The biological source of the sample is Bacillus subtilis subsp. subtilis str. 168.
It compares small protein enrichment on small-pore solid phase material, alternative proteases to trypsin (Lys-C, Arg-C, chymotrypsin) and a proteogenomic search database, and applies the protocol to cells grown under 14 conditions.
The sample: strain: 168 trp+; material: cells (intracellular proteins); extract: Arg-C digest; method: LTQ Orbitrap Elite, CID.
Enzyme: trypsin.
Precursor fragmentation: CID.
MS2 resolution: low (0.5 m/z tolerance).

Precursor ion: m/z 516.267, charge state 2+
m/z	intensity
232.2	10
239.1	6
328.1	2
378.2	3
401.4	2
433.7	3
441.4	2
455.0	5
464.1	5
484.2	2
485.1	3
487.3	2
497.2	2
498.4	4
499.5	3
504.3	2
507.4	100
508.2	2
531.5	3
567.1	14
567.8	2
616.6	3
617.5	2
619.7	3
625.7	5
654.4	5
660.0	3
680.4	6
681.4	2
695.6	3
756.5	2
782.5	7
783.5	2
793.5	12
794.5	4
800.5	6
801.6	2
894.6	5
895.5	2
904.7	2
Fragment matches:
- 232.2: y2
- 239.1: b2
- 507.4: parent-H2O(2+)
- 680.4: y6
- 681.4: y6+i
- 782.5: b7-H2O
- 783.5: b7-H2O+i
- 793.5: y7
- 794.5: y7+i
- 800.5: b7
- 801.6: b7+i
- 894.6: y8
- 895.5: y8+i
Sequence: HTIAVYDGR, probability 0.98
Modified residues: none | Intensity explained: 65% | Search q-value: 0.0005 | Neutral mass: 1030.519 Da | Cleavage: one end was not made by the enzyme | Order not shown by the fragments: A4-D7, G8-R9